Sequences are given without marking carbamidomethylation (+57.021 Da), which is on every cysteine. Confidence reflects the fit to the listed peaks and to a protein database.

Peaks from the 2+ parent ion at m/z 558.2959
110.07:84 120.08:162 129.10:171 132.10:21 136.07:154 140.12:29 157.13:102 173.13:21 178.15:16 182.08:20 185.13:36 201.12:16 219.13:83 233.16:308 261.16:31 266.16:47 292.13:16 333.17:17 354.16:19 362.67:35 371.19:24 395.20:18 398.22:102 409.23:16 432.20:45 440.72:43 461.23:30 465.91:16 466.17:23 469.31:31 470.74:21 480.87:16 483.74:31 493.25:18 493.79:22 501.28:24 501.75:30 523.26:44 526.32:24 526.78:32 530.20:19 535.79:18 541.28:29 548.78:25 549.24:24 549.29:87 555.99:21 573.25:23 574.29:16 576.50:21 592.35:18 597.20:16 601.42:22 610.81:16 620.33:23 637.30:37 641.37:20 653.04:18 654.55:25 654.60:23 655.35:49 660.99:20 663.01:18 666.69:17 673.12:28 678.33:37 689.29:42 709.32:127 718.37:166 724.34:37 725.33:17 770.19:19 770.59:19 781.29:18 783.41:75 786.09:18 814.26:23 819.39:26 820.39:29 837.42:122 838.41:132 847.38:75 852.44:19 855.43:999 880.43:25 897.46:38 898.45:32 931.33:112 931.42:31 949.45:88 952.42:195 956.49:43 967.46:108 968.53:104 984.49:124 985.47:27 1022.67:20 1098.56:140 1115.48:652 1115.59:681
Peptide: FIHKEQNSL
Confidence: near certain
Modifications: none; Elemental formula: C50H78N14O15; Error: +0.1 ppm; Explained intensity: 45%; Protein: Arginine/serine-rich protein PNISR (PNISR, Q8TF01); Protein positions: 458-466; Order not shown by the fragments: none
Annotated peaks: [(132.10, "y(1)"), (219.13, "y(2)"), (333.17, "y(3)"), (461.23, "y(4)"), (718.37, "y(6)"), (855.43, "y(7)"), (968.53, "y(8)"), (261.16, "b(2)"), (398.22, "b(3)"), (526.32, "b(4)"), (655.35, "b(5)"), (783.41, "b(6)"), (897.46, "b(7)"), (984.49, "b(8)"), (201.12, "y(2)-H2O"), (573.25, "y(5)-NH3"), (837.42, "y(7)-H2O"), (838.41, "y(7)-NH3"), (880.43, "b(7)-NH3"), (440.72, "b(7)-NH3^2"), (967.46, "b(8)-NH3"), (483.74, "b(8)-H2O^2"), (233.16, "a(2)"), (956.49, "a(8)"), (549.29, "precursor-H2O^2"), (266.16, "int(HK)"), (395.20, "int(HKE)"), (523.26, "int(HKEQ)"), (110.07, "imm(H)"), (120.08, "imm(F)")]

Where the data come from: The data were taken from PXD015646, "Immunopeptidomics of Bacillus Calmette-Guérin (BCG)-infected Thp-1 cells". The sample: organism: Homo sapiens infected with Mycobacterium bovis BCG; strain: THP-1; material: macrophage-like cells (PMA-differentiated); treatment: infection with BCG-GFP; extract: HLA class I-bound peptides (W6/32 immunoprecipitation); fraction: pooled odd HPLC fractions. No enzymatic digestion preceded the measurement of these peptides. Instrument of acquisition: Orbitrap Fusion Lumos.